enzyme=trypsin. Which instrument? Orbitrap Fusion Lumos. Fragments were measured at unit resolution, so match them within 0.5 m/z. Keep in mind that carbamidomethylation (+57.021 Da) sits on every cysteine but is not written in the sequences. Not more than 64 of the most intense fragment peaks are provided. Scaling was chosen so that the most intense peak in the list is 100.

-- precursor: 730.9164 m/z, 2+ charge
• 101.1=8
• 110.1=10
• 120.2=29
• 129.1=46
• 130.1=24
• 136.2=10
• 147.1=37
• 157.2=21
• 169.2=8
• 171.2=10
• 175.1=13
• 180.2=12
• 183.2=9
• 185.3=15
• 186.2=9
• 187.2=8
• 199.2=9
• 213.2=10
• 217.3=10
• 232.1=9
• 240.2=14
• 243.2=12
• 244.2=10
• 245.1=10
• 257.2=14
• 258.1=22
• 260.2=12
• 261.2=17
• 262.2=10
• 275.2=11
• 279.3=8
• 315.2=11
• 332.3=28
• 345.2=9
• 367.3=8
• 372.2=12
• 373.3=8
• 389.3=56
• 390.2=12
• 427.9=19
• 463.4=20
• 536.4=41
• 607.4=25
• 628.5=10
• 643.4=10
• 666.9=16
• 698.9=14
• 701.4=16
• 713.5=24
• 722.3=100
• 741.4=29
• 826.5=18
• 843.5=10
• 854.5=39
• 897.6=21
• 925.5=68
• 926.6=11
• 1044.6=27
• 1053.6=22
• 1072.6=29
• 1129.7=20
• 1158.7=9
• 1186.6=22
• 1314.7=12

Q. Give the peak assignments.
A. parent-H2O++ 722.3; b9+ 925.5; y4+ 389.3; a1+ 129.1; y5+ 536.4; b8+ 854.5; y1+ 147.1; b10+ 1072.6; b7+ 741.4; F immonium 120.2; y3+ 332.3; a10+ 1044.6; y6+ 607.4; b12+ 1186.6; y2-NH3+ 258.1; a9+ 897.6; b9++ 463.4; b11+ 1129.7; a8+ 826.5; y2-H2O+ 257.2; b13+ 1314.7; y4+ M+1 390.2; y4-NH3+ 372.2; b9+ M+1 926.6; y2+ 275.2; y3-NH3+ 315.2; b6+ 628.5; a12+ 1158.7; b3+ 367.3

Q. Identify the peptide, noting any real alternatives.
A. RPISSSLLAFGGQK - firm

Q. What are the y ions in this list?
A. y1, y2, y3, y4, y5 and y6.

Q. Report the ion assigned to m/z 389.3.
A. m/z 389.3 corresponds to y4+, i.e. the last 4 residues (GGQK), charge 1+.

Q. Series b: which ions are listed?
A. b3, b6, b7, b8, b9, b10, b11, b12 and b13.